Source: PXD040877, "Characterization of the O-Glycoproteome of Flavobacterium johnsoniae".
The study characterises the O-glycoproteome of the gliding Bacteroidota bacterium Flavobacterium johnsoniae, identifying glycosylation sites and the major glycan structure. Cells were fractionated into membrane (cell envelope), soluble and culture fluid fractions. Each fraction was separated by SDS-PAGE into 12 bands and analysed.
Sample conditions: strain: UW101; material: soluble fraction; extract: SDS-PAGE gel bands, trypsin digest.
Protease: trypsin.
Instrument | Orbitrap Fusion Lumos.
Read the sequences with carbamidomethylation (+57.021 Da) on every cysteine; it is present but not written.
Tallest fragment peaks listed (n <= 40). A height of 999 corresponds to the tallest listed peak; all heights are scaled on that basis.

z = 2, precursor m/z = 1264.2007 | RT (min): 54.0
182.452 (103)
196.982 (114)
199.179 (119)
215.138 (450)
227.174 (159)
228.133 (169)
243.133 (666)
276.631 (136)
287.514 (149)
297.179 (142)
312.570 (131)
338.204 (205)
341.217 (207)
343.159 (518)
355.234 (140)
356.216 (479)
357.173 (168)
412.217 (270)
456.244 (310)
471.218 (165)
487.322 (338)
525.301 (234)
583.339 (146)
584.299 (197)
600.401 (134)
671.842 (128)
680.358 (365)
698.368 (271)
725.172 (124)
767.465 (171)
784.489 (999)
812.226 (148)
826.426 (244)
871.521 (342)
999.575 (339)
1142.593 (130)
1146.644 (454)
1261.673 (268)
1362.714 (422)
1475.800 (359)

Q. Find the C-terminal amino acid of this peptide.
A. Lysine, symbol K.

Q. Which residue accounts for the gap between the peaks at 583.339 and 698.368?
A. Between the peaks lies a gap of 115.029, matching aspartate (D), for which the residue mass is 115.027.

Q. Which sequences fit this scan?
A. EIILNDLQLLTDFGASPSLNLLK - 99%

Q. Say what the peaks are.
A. {"y4": 487.322, "y5": 600.401, "y7": 784.489, "y8": 871.521, "y10": 999.575, "y11": 1146.644, "y12": 1261.673, "y13": 1362.714, "y14": 1475.800, "b2": 243.133, "b3": 356.216, "b5": 583.339, "b6": 698.368, "y7-NH3": 767.465, "b3-H2O": 338.204, "b6-H2O": 680.358, "a2": 215.138, "II-CO internal": 199.179, "II internal": 227.174, "LN internal": 228.133, "ILN internal": 341.217, "LND internal": 343.159, "LQL internal": 355.234, "DLQ internal": 357.173, "PSLN internal": 412.217, "ILND internal": 456.244, "NDLQ internal": 471.218, "PSLNL internal": 525.301}

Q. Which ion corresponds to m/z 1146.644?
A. Peak at m/z 1146.644, assigned y11: the last 11 residues (FGASPSLNLLK), charge 1+.